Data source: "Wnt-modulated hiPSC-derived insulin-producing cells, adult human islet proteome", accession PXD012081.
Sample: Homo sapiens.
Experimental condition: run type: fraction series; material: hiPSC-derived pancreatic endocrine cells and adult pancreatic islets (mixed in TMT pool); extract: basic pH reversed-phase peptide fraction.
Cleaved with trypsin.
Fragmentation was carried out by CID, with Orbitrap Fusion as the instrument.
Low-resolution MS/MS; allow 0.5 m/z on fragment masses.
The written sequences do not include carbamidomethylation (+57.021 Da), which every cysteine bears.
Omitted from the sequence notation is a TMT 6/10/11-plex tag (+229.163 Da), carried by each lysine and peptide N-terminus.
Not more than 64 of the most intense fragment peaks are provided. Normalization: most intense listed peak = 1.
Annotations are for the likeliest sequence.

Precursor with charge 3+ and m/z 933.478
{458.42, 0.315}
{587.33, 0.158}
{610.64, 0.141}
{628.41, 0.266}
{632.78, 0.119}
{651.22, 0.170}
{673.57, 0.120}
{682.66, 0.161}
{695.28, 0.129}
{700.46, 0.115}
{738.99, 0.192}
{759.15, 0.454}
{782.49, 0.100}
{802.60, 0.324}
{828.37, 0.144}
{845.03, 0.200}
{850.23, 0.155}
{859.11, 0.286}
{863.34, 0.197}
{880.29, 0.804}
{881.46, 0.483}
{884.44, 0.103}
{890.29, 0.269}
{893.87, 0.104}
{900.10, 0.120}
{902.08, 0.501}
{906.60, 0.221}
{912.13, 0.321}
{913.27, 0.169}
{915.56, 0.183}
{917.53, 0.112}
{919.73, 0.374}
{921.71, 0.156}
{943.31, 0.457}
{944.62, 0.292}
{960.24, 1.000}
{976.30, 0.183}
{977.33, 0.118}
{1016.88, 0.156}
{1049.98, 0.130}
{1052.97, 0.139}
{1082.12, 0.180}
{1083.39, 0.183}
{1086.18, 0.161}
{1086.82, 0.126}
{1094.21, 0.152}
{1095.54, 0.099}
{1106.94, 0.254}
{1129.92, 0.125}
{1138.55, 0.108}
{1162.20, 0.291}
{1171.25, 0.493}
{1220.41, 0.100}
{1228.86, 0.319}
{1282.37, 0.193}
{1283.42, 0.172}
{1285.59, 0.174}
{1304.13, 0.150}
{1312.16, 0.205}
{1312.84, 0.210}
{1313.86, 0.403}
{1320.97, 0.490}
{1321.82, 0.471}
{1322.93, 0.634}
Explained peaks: y6 at 695.28 | y8 at 880.29 | y12 at 1282.37 | y17^2+ at 1049.98 | y18^2+ at 1106.94 | y19^2+ at 1171.25 | y20^2+ at 1228.86 | b2 at 458.42 | b3 at 587.33 | b5 at 828.37 | b6 at 943.31 | b9^2+ at 759.15 | b10^2+ at 802.60 | b11^2+ at 859.11 | b13^2+ at 960.24 | b14^2+ at 1016.88 | b15^2+ at 1052.97 | b17^2+ at 1138.55 | b20^2+ at 1312.84 | y8-NH3 at 863.34 | b4 or y17^3+ at 700.46 | y8 iso1 at 881.46 | y12 iso1 at 1283.42
Shortlist:
- LDELQDKSESLSDNATAFSNR (99%)
PTMs: only the fixed ones | Matched intensity: 44% | Protein: Vesicle-associated membrane protein 4 (VAMP4, O75379) | Protein's organism: Homo sapiens | Neutral mass: 2797.412 Da | Order not fixed by the main ion series: K7-E9, S12-D13, T16-A17, F18-N20